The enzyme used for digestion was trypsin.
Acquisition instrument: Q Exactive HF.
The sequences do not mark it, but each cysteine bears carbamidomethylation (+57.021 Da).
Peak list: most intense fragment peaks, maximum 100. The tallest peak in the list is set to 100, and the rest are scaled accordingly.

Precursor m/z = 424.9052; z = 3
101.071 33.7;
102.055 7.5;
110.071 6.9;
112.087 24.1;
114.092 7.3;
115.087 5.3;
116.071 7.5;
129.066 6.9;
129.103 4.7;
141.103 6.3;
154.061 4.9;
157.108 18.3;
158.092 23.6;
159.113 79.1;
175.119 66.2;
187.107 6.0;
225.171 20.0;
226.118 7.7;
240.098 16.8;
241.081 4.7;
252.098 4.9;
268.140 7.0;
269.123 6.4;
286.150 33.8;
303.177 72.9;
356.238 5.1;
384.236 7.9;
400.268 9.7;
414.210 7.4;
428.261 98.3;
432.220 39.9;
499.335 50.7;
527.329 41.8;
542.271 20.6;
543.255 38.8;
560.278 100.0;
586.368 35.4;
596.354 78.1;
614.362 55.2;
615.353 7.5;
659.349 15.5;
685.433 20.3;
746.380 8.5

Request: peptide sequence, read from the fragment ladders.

Precursor record: m/z 424.9052 | charge 3+ | neutral mass 1271.694 Da.

y series (read from the C-terminus; start 19.018, water plus a proton):
y1 175.119: +156.101 = R
y2 303.177: +128.058 = Q
y3 432.220: +129.043 = E
y4 560.278: +128.058 = Q
y5 659.349: +99.071 = V
y6 746.380: +87.031 = S
Between the last y ion and the whole peptide (MH+): 526.32 = an unassigned stretch

Series: b; read from: N-terminus; start: a proton (1.007):
b ion 428.261: +427.254 = an unassigned stretch
b ion 527.329: +99.068 = V
b ion 614.362: +87.033 = S

These steps get as far as {427.254}VSVQEQR, leaving the gaps open.

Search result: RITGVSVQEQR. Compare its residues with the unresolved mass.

RITG accounts for the 427.254 gap (calc. 427.254).
Its calculated mass is 1271.695 Da, and the precursor gives 1271.694.

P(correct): 99%
Ion assignments:
y1+ 175.119
y2+ 303.177
y3+ 432.220
y4+ 560.278
y5+ 659.349
y6+ 746.380
b4+ 428.261
b5+ 527.329
b6+ 614.362
y1-H2O+ 157.108
y1-NH3+ 158.092
y2-NH3+ 286.150
y3-H2O+ 414.210
y4-H2O+ 542.271
y4-NH3+ 543.255
b6-H2O+ 596.354
a4+ 400.268
a5+ 499.335
a6+ 586.368
internal-VS-CO 159.113
internal-VS 187.107
imm. Q 101.071
imm. E 102.055
imm. R-NH3 112.087